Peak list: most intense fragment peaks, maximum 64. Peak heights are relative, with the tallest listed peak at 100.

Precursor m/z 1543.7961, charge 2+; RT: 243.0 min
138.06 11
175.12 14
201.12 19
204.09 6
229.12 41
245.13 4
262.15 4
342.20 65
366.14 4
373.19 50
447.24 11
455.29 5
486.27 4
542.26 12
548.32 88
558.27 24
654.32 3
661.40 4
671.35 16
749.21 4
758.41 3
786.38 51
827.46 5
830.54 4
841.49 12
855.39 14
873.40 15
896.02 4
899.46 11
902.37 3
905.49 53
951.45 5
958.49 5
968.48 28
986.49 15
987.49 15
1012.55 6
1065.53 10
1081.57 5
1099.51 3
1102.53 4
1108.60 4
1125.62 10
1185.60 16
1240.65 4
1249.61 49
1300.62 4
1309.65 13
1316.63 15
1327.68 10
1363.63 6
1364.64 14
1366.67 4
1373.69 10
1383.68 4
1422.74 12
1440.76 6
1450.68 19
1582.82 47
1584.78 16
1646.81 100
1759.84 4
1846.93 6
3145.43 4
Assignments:
175.12  y1 +R
548.32  y4 +PLY
661.40  y5 +I
905.49  y7 +PM[+15.9949]
1065.53  y8 +C[+57.0215]
1249.61  y10 +PS
1363.63  y11 +N
1450.68  y12 +S
1646.81  y14 +PV
1846.93  y16 +SI
1316.63  y23++
229.12  b2 +DI
342.20  b3 +L
455.29  b4 +L
827.46  b7 +PFQ
1012.55  b9 +GQ
1125.62  b10 +L
1240.65  b11 +D
1327.68  b12 +S
1440.76  b13 +I
841.49  y7-CH4SO
1185.60  y21-H2O++
1108.60  b10-NH3
1422.74  b13-H2O
201.12  a2
245.13  internal PF
373.19  internal PFQ
486.27  internal LPFQ
558.27  internal PFQGQ
671.35  internal PFQGQL
Proposed sequence: DILLPFQGQLDSIPVSNPSC[+57.0215]PM[+15.9949]IPLYR (very high)
Modified residues: carbamidomethylation on C20 and oxidation on M22
Chemical formula: C139H220N34O41S2
Monoisotopic mass: 3085.5617 Da
Explained intensity: 65%
Protein match: Carboxypeptidase M (CPM, P14384)
Residues: 391-417
Measured neutral mass: 3085.578 Da
Stretches of unproven order: D1-I2, P5-Q7, G8-Q9, P14-V15, P18-S19, P21-M22, P24-Y26

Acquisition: This one is from Homo sapiens. Recorded for this sample: material: cell line; strain: OVISE. The sample was digested using trypsin. Spectra were acquired by HCD fragmentation.